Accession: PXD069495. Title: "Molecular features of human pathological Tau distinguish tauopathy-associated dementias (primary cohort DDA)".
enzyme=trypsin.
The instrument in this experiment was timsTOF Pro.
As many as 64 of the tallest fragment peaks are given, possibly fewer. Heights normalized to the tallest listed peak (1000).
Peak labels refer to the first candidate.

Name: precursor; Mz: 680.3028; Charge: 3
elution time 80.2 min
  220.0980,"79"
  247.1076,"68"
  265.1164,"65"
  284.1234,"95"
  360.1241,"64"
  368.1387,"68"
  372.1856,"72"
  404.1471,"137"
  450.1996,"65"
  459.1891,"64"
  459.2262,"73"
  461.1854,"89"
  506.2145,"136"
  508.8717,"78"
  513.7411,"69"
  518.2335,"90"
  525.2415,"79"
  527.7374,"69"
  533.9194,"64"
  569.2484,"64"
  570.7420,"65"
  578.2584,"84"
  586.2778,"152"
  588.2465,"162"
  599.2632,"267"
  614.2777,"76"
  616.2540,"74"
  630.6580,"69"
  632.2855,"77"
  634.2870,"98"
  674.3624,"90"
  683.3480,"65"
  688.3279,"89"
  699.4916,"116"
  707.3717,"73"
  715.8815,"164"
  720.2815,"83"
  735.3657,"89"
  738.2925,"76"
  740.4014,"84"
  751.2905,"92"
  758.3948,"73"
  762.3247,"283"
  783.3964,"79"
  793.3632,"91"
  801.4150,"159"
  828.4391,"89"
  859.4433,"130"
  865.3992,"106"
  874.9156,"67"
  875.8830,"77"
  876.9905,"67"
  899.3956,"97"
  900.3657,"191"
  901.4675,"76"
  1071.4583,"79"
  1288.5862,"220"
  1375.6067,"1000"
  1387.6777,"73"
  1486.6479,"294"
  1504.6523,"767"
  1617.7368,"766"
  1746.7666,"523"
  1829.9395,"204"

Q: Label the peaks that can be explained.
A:
a2 265.1164
b3-18 404.1471
y6^2 450.1996
y8^2 588.2465
y4 599.2632
y5 762.3247
y6 899.3956
y9 1288.5862
y10 1375.6067
y11-18 1486.6479
y11 1504.6523
y12 1617.7368
y13 1746.7666

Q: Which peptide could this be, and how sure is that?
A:
#1 EYELESLFEHYC(+71.04)YSR, almost certain, 99%

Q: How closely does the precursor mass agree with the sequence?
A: Calculated m/z: 680.2999; error: +4.3 ppm.

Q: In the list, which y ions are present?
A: y4, y5, y6, y8, y9, y10, y11, y12 and y13.

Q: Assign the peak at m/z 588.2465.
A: At m/z 588.2465: y8^2, corresponding to the last 8 residues (FEHYCYSR), charge 2+.

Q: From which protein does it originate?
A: Xaa-Pro dipeptidase (PEPD, P12955), residues 219 to 233.